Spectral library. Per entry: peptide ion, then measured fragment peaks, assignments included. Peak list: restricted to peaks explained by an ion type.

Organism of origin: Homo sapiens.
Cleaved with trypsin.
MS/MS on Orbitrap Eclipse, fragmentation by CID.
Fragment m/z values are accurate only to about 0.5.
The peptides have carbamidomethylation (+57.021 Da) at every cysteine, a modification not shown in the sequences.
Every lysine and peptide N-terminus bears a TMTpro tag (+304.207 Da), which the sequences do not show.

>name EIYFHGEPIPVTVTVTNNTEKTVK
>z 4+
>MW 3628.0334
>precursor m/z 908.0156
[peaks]
451.40: 19% "y1";
497.89: 11% "b5 2+";
526.33: 11% "b6 2+";
550.41: 6% "y2";
590.94: 61% "b7 2+";
639.59: 15% "b8 2+";
651.42: 12% "y3";
682.04: 23% "y13 3+";
696.00: 61% "b9 2+";
710.42: 8% "b3";
771.70: 7% "y8 2+";
822.12: 19% "y9 2+";
844.71: 6% "b12 2+";
857.59: 14% "b4";
879.28: 6% "y19 3+";
922.17: 13% "y11 2+";
971.61: 10% "y12 2+";
984.97: 7% "b15-H2O 2+";
993.78: 11% "b21 3+ or b15 2+";
1022.00: 16% "y13 2+";
1027.30: 9% "b22 3+";
1120.34: 100% "y15 2+";
1180.49: 11% "b7";
1225.39: 60% "y17 2+";
1318.40: 9% "y19 2+";
1390.84: 5% "b9";
1391.70: 5% "b9 iso1"
$$$$
Conf.: 0.99

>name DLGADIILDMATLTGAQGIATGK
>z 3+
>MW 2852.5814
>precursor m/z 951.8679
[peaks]
451.32: 23% "y1";
508.38: 43% "y2";
509.30: 9% "y2 iso1";
609.43: 38% "y3";
610.38: 10% "y3 iso1";
615.90: 7% "b9 2+";
662.43: 17% "y4-H2O";
680.44: 62% "y4";
681.49: 21% "y4 iso1";
717.03: 15% "b11 2+";
758.62: 34% "b12-H2O 2+";
767.60: 17% "b12 2+";
793.55: 11% "y5";
815.13: 100% "b13-H2O 2+";
824.09: 11% "b13 2+";
832.56: 8% "y6-H2O";
850.55: 42% "y6";
851.55: 14% "y6 iso1";
865.63: 11% "b14-H2O 2+";
874.71: 54% "b14 2+";
894.16: 35% "b15-H2O 2+";
929.69: 8% "b16-H2O 2+";
938.74: 8% "b16 2+";
978.59: 13% "y7";
993.70: 9% "b17-H2O 2+";
1002.62: 15% "b7";
1003.57: 8% "b7 iso1";
1021.88: 7% "b18-H2O 2+";
1031.27: 78% "b18 2+";
1039.43: 9% "y18 2+";
1049.57: 9% "y8";
1078.77: 14% "b19-H2O 2+";
1087.80: 62% "b19 2+";
1106.67: 21% "y9";
1107.73: 8% "y9 iso1";
1123.31: 28% "b20 2+";
1173.85: 35% "b21 2+";
1193.30: 21% "b22-H2O 2+";
1207.67: 14% "y10";
1208.74: 9% "y10 iso1";
1432.80: 11% "b11";
1533.83: 8% "b12";
1646.91: 20% "b13";
1647.93: 17% "b13 iso1";
1747.97: 8% "b14"
$$$$
Conf.: 0.99